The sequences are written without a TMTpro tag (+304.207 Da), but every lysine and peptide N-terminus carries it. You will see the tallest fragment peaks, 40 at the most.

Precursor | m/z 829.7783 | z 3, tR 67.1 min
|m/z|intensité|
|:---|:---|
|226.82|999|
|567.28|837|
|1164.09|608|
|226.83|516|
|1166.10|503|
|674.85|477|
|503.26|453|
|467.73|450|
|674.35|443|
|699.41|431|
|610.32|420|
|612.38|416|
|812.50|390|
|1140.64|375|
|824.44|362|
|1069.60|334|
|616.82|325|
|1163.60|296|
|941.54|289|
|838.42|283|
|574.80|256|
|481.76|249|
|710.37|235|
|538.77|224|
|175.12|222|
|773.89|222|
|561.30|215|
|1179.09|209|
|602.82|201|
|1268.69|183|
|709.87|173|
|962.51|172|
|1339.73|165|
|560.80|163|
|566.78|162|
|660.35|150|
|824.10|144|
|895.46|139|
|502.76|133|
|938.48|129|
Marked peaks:
175.12,y1
612.38,y5
699.41,y6
812.50,y7
941.54,y8
1069.60,y9
1140.64,y10
1268.69,y11
1339.73,y12
962.51,b5
481.76,b5^2+
574.80,b6^2+
610.32,b7^2+
674.35,b8^2+
709.87,b9^2+
773.89,b10^2+
838.42,b11^2+
938.48,b13^2+
824.10,parent-NH3^3+
674.85,b8^2+ iso1
710.37,b9^2+ iso1
824.44,parent-NH3^3+ iso1
Candidate sequences:
1) RQNQMWAQAQELSPQVIR 99%
PTMs: only the fixed ones; Molecular formula: C101[13C]7H176N32[15N]2O31S; Calculated mass: 2486.3137 Da; From protein: arsenite-transporting ATPase (Bd3763, Q6MH02); Location: 268-285; Residues the ladder does not order: R1-M5, P14-I17

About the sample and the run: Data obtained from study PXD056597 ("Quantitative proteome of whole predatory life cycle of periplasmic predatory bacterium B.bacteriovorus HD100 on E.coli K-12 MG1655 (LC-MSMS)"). In terms of species, the sample is from Bdellovibrio bacteriovorus HD100. The sample: strain: HD100 and K-12 MG1655; material: cell pellet; genotype: wild type; medium: Ca/HEPES buffer. The protease here was trypsin. Source instrument: Orbitrap Fusion Lumos.